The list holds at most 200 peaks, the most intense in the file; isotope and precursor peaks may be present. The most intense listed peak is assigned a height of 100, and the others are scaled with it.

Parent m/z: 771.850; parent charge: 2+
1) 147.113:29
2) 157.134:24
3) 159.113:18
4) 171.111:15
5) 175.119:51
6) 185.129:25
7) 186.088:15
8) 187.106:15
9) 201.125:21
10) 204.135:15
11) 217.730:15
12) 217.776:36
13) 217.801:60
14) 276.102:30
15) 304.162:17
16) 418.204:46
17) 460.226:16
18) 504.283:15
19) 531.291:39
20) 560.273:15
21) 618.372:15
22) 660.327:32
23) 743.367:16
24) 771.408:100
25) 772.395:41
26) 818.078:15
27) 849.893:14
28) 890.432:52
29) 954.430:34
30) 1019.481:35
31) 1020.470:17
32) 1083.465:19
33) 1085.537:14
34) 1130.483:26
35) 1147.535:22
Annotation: 157.134 (a2) | 175.119 (y1) | 185.129 (b2) | 304.162 (y2) | 418.204 (y3) | 460.226 (b4) | 531.291 (y4) | 660.327 (y5) | 743.367 (y6-CH4SO) | 890.432 (y7-CH4SO) | 954.430 (y7) | 1019.481 (y8-CH4SO) | 1083.465 (y8) | 1147.535 (y9-CH4SO)
Matches:
#1 LAM(+15.99)QEFM(+15.99)EINER | 99%
Mods: oxidation on M3 and oxidation on M7
Intensity explained: 44%
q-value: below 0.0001
Residues whose order the peaks leave open: L1-A2, M3-Q4, F6-M7

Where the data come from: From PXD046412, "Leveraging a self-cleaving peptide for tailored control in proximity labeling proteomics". Sample species: Homo sapiens. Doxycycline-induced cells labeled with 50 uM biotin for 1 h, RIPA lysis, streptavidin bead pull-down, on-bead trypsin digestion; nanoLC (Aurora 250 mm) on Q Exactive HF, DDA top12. Experimental condition: material: cells; extract: streptavidin pull-down of biotinylated proteins. The proteins were cleaved with trypsin. Analysis was carried out on Q Exactive HF. Where isotope peaks gave a fragment's charge, it was converted to its singly charged m/z.